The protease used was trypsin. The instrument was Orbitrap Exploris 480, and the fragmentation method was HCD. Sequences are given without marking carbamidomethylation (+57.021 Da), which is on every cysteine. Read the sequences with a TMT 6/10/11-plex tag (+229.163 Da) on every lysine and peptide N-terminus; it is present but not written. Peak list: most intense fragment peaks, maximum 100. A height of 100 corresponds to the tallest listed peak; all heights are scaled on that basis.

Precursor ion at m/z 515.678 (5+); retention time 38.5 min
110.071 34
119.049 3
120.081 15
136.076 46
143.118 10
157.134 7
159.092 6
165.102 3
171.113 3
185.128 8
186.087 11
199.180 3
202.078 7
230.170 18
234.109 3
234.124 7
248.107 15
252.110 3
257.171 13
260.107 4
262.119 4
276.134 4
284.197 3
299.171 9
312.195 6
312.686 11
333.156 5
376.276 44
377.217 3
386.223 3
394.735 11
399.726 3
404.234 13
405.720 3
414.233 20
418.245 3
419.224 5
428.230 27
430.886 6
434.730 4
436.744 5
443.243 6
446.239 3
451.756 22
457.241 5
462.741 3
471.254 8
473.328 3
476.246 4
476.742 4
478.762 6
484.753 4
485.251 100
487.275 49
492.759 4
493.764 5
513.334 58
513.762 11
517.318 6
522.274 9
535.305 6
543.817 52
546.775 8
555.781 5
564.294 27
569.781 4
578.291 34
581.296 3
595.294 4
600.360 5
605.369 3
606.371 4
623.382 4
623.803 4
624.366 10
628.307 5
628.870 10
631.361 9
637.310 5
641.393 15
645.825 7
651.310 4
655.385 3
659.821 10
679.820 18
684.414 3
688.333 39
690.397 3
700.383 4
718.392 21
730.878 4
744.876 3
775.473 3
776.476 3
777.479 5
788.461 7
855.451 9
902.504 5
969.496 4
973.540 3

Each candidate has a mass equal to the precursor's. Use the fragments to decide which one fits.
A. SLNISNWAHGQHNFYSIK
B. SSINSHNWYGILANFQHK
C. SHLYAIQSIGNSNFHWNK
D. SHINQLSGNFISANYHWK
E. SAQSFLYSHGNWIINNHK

B: SSINSHNWYGILANFQHK. A count of matched b and y ions gives 1 for A, 25 for B, 2 for C, 1 for D and 3 for E.

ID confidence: secure, 99%
Marked peaks: 485.251 (b7++), 513.334 (y2), 543.817 (y7++), 487.275 (y6++), 136.076 (imm Y), 376.276 (y1), 688.333 (b10++), 110.071 (imm H), 578.291 (b8++), 428.230 (b6++), 451.756 (y5++), 718.392 (b5), 679.820 (b10-NH3++), 230.170 (cleaved tag), 120.081 (imm F), 641.393 (y3), 257.171 (y2++), 404.234 (b2), 186.087 (AN internal), 394.735 (y4++), 312.686 (y3-NH3++), 143.118 (GI-CO internal), 624.366 (y3-NH3), 659.821 (b9++), 628.870 (y9++), 631.361 (b4), 299.171 (LAN internal), 855.451 (b6), 185.128 (LA internal), 157.134 (LA-CO internal), 788.461 (y4), 234.124 (NF-CO internal), 517.318 (b3), 478.762 (y6-NH3++), 443.243 (y5-NH3++), 159.092 (imm W), 535.305 (y7-NH3++), 419.224 (b6-H2O++), 333.156 (ANF internal), 902.504 (y5), 600.360 (y8++), 623.382 (y3-H2O), 476.246 (b7-H2O++), 651.310 (b9-NH3++), 276.134 (FQ internal), 476.742 (b7-NH3++), 569.781 (b8-NH3++), 700.383 (b5-H2O), 262.119 (NF internal), 969.496 (b7), 973.540 (y6), 386.223 (b2-H2O), 690.397 (a5), 744.876 (b11++), 284.197 (GIL internal), 446.239 (LANF internal), 171.113 (GI internal), 252.110 (HN internal)